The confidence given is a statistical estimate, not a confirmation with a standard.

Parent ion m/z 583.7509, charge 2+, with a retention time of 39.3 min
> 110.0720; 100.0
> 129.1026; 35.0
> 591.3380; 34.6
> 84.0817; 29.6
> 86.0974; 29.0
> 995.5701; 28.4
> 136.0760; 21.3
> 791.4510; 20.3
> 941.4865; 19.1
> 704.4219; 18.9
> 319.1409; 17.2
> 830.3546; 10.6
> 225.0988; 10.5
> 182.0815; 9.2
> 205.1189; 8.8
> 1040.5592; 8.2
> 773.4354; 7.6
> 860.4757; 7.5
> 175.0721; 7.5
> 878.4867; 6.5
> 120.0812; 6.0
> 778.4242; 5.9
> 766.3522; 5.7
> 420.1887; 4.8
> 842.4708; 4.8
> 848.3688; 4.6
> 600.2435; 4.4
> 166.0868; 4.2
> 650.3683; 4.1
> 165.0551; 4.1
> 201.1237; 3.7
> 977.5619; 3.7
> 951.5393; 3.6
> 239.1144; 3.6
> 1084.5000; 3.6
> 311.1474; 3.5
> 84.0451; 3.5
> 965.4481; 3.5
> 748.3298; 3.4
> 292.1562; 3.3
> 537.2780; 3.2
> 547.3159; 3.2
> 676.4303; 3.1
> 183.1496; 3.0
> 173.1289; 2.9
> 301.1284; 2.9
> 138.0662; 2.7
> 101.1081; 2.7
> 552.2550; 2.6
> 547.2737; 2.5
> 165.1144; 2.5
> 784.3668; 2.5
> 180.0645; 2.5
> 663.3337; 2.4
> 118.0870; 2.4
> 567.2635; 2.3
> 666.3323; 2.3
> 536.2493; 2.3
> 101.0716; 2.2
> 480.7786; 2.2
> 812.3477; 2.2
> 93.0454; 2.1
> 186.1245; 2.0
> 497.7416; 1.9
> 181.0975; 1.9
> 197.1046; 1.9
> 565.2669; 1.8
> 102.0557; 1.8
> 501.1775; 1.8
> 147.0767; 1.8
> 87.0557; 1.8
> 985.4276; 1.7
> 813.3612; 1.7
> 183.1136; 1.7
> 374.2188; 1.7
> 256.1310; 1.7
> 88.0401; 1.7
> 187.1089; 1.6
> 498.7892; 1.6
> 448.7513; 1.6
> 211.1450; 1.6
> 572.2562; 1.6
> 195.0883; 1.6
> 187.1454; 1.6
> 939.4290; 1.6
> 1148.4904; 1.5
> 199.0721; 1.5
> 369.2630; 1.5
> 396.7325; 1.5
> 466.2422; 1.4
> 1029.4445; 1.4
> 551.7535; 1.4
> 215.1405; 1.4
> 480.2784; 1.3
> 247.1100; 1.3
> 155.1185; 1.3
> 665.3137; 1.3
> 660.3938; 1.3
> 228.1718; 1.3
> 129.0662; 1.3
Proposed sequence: HSM(ox)EVFTHY (0.98)
Modified residues: oxidation on M3 | Elemental formula: C52H71N13O16S | Theoretical neutral mass: 1165.4862 Da | Source protein: Lysyl oxidase homolog 2 (LOXL2, Q9Y4K0) | Residues the ladder does not order: M3-E4
Peak identities: 84.0451 [immonium E-H2O], 102.0557 [immonium E], 110.0720 [immonium H], 120.0812 [immonium F], 136.0760 [immonium Y], 182.0815 [y1], 197.1046 [a2], 225.0988 [b2], 301.1284 [y2-H2O], 319.1409 [y2], 420.1887 [y3], 501.1775 [b4], 536.2493 [b5-CH4SO], 551.7535 [precursor-CH4SO²⁺], 567.2635 [y4], 600.2435 [b5], 666.3323 [y5], 784.3668 [b7-CH4SO], 830.3546 [b7-H2O], 848.3688 [b7], 985.4276 [b8], 1029.4445 [y8]

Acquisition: Sample from Homo sapiens. Experimental condition: extract: MHC class I immunoprecipitated peptides. No protease was used to prepare these peptides. The mass spectrometer was orbitrap.